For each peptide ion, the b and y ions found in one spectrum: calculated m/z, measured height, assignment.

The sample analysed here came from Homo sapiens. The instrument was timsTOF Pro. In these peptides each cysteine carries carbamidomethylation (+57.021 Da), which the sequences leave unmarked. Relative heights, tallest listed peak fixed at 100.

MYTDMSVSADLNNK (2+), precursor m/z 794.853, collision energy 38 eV
295.111 65 b2
375.199 79 y3
396.159 100 b3
488.283 55 y4
511.186 76 b4
603.310 68 y5
642.226 54 b5
674.347 76 y6
729.258 31 b6
761.379 91 y7
828.327 19 b7
860.447 93 y8
947.479 41 y9
986.396 35 b9
1078.520 18 y10
1193.547 44 y11
1294.594 62 y12
1442.593 69 b13
1457.658 29 y13

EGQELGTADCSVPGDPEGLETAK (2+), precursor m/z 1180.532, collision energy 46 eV
444.173 74 b4
557.257 77 b5
786.363 66 b8
844.441 93 y8
959.468 68 y9
1113.542 71 y11
1148.452 36 b11
1247.521 100 b12
1459.673 43 y14

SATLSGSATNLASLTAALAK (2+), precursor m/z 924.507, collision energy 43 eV
473.308 63 y5
774.472 64 y8
845.509 67 y9
890.421 37 b10
958.593 100 y10
1003.505 30 b11
1173.684 58 y12
1274.659 84 b14
1446.743 39 b16

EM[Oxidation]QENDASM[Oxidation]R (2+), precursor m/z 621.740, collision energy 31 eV
322.154 35 y2
409.186 61 y3
595.250 47 y5
709.293 45 y6
838.336 100 y7
921.325 58 b8
966.395 48 y8

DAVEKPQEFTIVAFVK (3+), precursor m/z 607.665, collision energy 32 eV
338.723 100 y6(2+)
393.250 67 y3
415.182 41 b4
464.287 49 y4
563.355 47 y5
639.858 51 y11(2+)
676.439 99 y6
768.389 41 b7
768.427 86 y13(2+)
777.487 43 y7
788.406 57 b14(2+)
817.961 62 y14(2+)
897.431 33 b8
924.555 58 y8
1044.500 17 b9
1053.598 76 y9
1278.709 8 y11

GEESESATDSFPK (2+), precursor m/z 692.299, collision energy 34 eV
316.114 78 b3
391.234 78 y3
403.146 100 b4
593.293 79 y5
619.221 83 b6
694.341 57 y6
765.378 82 y7
852.410 86 y8
981.452 27 y9
1068.484 49 y10

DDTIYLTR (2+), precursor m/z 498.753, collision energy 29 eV
231.061 11 b2
276.167 15 y2
332.109 18 b3
389.251 15 y3
552.314 100 y4
665.398 53 y5
766.446 13 y6
881.473 6 y7

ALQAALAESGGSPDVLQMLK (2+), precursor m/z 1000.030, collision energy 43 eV
313.187 37 b3
384.224 52 b4
455.261 40 b5
519.296 30 y4
568.345 100 b6
632.380 80 y5
639.382 47 b7
731.448 31 y6
768.425 46 b8
855.457 13 b9
912.479 54 b10
943.528 63 y8
1030.560 41 y9
1087.582 23 y10
1144.603 12 y11
1231.635 20 y12
1360.678 34 y13
1367.680 42 b15
1431.715 30 y14
1615.836 12 y16

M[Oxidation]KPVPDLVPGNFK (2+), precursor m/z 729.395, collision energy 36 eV
276.138 35 b2
472.259 40 b4
562.298 100 y5
661.367 30 y6
684.339 27 b6
774.451 20 y7
896.491 23 b8
986.531 25 y9
993.544 28 b9
1182.652 16 y11

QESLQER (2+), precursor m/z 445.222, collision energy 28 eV
304.162 64 y2
432.220 44 y3
458.225 92 b4
545.304 70 y4
632.336 100 y5
761.379 64 y6

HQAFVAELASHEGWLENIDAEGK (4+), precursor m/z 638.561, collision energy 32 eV
266.125 41 b2
337.162 49 b3
392.193 88 b7(2+)
404.214 62 y4
484.230 62 b4
519.241 100 y5
583.299 59 b5
632.325 63 y6
654.336 62 b6
660.820 66 b12(2+)
689.331 99 b13(2+)
746.368 74 y7
749.352 40 y13(2+)
782.371 59 b14(2+)
783.378 50 b7
875.411 40 y8
896.462 62 b8
903.434 15 b16(2+)
949.450 24 y17(2+)
967.500 22 b9
1174.574 81 y10

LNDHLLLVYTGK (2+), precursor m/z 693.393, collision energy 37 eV
204.134 94 y2
468.245 69 y4
480.220 71 b4
567.314 69 y5
593.304 75 b5
680.398 56 y6
706.388 100 b6
793.482 63 y7
819.472 17 b7
906.566 39 y8
918.541 40 b8
1043.625 35 y9
1081.604 39 b9

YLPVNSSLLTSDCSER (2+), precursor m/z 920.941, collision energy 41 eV
473.276 64 b4
666.251 65 y5
674.351 100 b6
753.283 65 y6
854.331 27 y7
967.415 51 y8
1080.499 30 y9
1167.531 39 y10
1254.563 56 y11
1368.606 44 y12
1564.727 33 y14

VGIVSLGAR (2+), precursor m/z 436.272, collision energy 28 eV
246.156 42 y2
303.178 24 y3
416.262 46 y4
503.294 47 y5
602.362 32 y6
715.446 36 y7
772.468 100 y8